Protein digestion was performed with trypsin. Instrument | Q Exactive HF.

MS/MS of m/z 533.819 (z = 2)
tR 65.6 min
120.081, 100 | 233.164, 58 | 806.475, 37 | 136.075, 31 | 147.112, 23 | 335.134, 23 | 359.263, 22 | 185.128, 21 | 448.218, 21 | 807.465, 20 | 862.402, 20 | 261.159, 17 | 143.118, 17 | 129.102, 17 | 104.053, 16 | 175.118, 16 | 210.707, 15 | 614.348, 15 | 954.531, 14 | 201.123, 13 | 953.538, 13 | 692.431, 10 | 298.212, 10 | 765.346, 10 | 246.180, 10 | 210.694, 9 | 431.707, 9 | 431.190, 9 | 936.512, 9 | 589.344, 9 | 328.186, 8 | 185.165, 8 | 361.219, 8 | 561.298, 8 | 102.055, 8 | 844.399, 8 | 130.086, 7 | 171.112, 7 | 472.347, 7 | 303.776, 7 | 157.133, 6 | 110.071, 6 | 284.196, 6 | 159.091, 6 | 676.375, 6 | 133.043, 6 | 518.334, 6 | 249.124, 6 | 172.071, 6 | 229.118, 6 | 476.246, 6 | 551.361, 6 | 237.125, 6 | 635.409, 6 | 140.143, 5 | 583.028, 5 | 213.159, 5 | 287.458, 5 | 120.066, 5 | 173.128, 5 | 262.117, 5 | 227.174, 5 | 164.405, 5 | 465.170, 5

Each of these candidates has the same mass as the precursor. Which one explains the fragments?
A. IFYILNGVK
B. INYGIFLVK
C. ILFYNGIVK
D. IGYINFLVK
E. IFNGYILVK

E fits best. How many b and y ions match? 5 for A, 6 for B, 5 for C, 6 for D and 9 for E.

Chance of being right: 99%
Fragment ions: 120.081 = imm F | 129.102 = y1-H2O | 130.086 = y1-NH3 | 136.075 = imm Y | 147.112 = y1 | 172.071 = int(NG) | 185.165 = int(LV-CO) | 213.159 = int(LV) | 227.174 = int(IL) | 233.164 = a2 | 246.180 = y2 | 261.159 = b2 | 262.117 = int(FN) | 335.134 = int(NGY) | 359.263 = y3 | 448.218 = int(NGYI) | 472.347 = y4 | 635.409 = y5 | 692.431 = y6 | 806.475 = y7 | 936.512 = y8-NH3 | 953.538 = y8
Likely interfering peptide: AVLVDLEPGTMDSVR, 3+, precursor 534.61. Ions: 171.112 = b2 | 175.118 = y1 | 284.196 = b3 | 361.219 = y3 | 476.246 = y4 | 862.402 = y8